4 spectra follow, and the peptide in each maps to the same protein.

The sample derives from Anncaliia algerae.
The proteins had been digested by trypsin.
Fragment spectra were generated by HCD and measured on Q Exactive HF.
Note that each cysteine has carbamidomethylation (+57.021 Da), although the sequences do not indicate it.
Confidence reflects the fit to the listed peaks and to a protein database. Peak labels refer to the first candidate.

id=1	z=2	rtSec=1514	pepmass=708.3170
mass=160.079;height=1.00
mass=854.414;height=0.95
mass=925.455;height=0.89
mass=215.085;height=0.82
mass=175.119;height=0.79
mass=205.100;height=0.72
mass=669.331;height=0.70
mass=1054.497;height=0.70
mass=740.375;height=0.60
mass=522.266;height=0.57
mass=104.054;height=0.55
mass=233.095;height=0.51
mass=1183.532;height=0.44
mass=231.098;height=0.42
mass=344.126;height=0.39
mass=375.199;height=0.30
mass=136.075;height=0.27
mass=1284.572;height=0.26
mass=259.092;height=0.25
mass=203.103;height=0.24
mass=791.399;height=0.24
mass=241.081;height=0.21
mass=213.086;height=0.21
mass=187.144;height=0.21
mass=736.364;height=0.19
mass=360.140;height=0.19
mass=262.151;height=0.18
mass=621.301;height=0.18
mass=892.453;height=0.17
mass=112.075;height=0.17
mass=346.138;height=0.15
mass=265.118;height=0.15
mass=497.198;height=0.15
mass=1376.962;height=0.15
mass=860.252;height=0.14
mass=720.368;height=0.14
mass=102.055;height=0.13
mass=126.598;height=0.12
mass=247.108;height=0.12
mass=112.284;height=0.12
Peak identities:
175.119 → y1
375.199 → y3
522.266 → y4
669.331 → y5
740.375 → y6
854.414 → y7
925.455 → y8
1054.497 → y9
1183.532 → y10
1284.572 → y11
233.095 → b2
215.085 → b2-H2O
344.126 → b3-H2O
205.100 → a2
203.103 → int. TE-CO
213.086 → int. TE-H2O
231.098 → int. TE
241.081 → int. EE-H2O
259.092 → int. EE
360.140 → int. TEE
102.055 → Imm-E
104.054 → Imm-M
Candidate: MTEEANAFFAER, 99%

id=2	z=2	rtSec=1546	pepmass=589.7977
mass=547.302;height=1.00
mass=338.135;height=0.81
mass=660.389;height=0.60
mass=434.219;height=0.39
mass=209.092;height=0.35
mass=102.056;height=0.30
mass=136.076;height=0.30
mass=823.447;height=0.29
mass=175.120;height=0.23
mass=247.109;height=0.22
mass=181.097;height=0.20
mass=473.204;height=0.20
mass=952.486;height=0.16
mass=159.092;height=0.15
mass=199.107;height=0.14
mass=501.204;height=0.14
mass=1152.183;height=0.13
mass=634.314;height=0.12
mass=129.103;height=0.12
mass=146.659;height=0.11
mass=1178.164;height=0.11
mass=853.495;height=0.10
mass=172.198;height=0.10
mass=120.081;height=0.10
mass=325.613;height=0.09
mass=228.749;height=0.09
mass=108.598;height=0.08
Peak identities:
175.120 → y1
434.219 → y3
547.302 → y4
660.389 → y5
823.447 → y6
952.486 → y7
209.092 → b2-H2O
338.135 → b3-H2O
501.204 → b4-H2O
102.056 → a1
199.107 → a2
136.076 → Imm-Y
Candidate: EPEYILCVR, 99%

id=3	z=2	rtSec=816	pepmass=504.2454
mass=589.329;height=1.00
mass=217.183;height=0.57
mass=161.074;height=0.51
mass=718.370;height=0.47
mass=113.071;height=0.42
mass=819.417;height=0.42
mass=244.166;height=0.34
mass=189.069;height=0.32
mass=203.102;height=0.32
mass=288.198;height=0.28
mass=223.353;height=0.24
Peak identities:
288.198 → y2
589.329 → y5
718.370 → y6
819.417 → y7
189.069 → b2
161.074 → a2
Candidate: GMTEATELR, 99%

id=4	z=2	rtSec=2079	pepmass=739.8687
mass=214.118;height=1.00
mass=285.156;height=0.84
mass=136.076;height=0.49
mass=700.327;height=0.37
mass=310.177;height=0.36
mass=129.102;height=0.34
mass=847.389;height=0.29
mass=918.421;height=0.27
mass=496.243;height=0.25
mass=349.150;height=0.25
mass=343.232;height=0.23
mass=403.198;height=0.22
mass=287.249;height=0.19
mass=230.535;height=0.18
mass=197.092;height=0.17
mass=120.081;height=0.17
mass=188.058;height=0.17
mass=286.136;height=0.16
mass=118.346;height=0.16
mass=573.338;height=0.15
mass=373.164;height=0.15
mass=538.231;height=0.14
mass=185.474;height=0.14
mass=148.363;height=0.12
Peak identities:
310.177 → y2
496.243 → y4
700.327 → y6
847.389 → y7
918.421 → y8
214.118 → b2
285.156 → b3
129.102 → y1-H2O
197.092 → b2-NH3
349.150 → int. NAY
120.081 → Imm-F
136.076 → Imm-Y
Candidate: VNAYIAFGFADYK, 99%

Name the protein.
Ribosomal protein L30P (H312_02531, A0A059EYW2).

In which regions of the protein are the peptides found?
GMTEATELR (6-14), MTEEANAFFAER (24-35), EPEYILCVR (79-87), VNAYIAFGFADYK (129-141).

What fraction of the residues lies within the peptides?
They cover 43 of 240 residues (18%).